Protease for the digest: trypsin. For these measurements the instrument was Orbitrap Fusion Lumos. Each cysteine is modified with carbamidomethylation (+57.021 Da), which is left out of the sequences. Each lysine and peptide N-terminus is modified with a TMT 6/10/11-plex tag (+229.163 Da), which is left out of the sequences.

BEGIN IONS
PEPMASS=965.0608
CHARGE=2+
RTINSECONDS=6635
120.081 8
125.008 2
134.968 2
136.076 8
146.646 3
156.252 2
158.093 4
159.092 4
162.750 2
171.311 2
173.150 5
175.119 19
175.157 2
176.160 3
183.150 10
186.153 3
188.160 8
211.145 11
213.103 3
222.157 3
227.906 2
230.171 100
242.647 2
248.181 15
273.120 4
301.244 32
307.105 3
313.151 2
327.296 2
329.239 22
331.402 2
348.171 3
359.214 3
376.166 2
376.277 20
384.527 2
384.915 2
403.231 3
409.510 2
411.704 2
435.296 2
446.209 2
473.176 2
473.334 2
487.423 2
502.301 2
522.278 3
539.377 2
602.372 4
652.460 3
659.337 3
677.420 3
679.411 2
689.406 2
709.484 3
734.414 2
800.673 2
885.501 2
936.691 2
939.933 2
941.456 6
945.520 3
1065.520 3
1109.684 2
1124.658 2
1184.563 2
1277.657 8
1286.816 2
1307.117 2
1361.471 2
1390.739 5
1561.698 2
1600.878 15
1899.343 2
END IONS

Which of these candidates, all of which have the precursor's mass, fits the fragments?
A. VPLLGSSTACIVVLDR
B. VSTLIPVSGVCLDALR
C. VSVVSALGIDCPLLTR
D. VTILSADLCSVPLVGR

Result: A, VPLLGSSTACIVVLDR. Tally of matched b and y ions: 11 for A, 3 for B, 3 for C and 3 for D.

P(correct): 99%
Identified fragments: 175.119 = y1, 403.231 = y3, 502.301 = y4, 945.520 = y8, 1277.657 = y12, 1390.739 = y13, 1600.878 = y15, 329.239 = b1, 539.377 = b3, 652.460 = b4, 709.484 = b5, 158.093 = y1-NH3, 273.120 = y2-NH3, 301.244 = a1, 446.209 = internal TACI, 230.171 = cleaved tag